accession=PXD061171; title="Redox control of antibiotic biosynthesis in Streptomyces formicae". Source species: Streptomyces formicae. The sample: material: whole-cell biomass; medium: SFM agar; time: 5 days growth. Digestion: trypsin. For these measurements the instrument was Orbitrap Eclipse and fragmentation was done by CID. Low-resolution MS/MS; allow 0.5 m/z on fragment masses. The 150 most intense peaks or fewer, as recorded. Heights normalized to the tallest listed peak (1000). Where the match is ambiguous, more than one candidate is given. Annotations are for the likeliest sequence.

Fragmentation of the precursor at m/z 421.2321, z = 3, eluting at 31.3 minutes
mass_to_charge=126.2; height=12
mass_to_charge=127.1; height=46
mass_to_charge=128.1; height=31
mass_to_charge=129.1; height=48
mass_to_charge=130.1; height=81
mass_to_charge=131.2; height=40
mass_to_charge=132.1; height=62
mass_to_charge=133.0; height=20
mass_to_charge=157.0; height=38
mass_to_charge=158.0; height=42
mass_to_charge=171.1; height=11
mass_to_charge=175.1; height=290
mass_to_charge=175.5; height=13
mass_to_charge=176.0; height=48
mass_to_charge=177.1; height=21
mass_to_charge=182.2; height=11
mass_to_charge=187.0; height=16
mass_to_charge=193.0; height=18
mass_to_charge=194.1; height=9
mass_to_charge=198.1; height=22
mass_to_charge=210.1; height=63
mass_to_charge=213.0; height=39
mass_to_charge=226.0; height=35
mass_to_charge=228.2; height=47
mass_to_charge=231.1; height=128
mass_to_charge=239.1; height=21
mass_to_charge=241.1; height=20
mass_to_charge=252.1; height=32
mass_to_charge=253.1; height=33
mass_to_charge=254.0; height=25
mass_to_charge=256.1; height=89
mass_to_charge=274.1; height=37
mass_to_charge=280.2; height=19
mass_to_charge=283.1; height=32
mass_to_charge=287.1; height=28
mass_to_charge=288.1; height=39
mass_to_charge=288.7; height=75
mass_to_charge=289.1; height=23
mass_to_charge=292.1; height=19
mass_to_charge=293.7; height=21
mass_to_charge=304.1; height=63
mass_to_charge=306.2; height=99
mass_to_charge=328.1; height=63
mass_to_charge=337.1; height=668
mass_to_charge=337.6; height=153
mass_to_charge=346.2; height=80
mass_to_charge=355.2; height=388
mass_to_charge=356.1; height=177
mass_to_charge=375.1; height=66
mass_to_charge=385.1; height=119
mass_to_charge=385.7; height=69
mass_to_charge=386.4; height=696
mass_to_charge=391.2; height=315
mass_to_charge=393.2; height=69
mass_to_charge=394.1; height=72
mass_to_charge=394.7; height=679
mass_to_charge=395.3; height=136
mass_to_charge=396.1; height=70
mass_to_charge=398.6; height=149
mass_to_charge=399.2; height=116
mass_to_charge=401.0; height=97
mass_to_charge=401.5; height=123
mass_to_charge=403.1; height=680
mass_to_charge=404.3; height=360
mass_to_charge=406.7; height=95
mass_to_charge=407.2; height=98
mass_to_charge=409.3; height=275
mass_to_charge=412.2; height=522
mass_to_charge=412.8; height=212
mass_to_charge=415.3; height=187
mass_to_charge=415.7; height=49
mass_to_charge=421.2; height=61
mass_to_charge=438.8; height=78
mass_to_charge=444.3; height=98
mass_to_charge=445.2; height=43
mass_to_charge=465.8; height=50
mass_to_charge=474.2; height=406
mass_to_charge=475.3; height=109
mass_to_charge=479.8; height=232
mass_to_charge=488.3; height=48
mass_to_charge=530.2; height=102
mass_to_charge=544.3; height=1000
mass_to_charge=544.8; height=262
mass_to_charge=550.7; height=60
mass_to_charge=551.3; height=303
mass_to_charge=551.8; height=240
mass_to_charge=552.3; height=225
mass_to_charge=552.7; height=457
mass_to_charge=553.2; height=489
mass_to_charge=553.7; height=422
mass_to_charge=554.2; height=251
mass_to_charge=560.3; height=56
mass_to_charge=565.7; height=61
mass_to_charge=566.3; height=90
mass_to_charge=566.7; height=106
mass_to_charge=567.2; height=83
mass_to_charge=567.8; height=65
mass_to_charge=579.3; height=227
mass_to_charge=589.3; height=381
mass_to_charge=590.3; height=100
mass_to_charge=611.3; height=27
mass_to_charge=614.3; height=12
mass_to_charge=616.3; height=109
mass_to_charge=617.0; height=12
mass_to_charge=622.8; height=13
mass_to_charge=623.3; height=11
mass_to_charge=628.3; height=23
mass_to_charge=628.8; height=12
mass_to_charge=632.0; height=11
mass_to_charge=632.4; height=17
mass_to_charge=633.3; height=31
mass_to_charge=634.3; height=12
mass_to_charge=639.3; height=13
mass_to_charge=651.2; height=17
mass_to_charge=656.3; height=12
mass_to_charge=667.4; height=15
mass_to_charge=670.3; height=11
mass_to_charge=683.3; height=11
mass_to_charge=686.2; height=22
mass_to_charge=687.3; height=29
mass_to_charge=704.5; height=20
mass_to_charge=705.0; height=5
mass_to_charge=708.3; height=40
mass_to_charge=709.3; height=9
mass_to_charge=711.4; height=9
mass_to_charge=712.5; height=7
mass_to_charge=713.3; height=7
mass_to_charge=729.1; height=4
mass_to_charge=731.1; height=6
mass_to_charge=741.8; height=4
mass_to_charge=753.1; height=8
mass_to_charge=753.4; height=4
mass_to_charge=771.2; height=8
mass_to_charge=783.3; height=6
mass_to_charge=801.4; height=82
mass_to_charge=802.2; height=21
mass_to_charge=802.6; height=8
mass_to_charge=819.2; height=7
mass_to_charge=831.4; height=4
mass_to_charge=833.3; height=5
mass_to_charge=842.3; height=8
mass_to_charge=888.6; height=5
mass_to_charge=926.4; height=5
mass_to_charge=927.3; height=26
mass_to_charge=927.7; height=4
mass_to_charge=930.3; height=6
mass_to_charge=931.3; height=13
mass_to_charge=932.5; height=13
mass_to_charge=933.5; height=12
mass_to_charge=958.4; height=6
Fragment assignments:
175.1 → y1 +R
304.1 → y2 +E
403.1 → y3 +V
474.2 → y4 +A
589.3 → y5 +D
801.4 → y7 +PD
401.5 → y7 2+
231.1 → b1 2+ +(+304.21)-R
337.1 → b3 2+ +PD
394.7 → b4 2+ +D
479.8 → b6 2+ +AV
544.3 → b7 2+ +E
385.1 → y3-H2O
530.2 → a2
415.3 → p-H2O 3+
475.3 → y4 isotope
590.3 → y5 isotope
802.2 → y7 isotope
Sequence: (+304.21)-RPDDAVER
Confidence: 99%
Could also be: n/a
Modifications: a TMTpro tag on the N-terminus
Precursor mass error: -0.2 ppm
Matched intensity: 35%
Cleavages seen: 6 of 7
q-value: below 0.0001
Protein: L-proline glycine betaine ABC transport system permease protein ProV (KY5_1421c, A0A291Q410)
Neutral mass: 1260.674 Da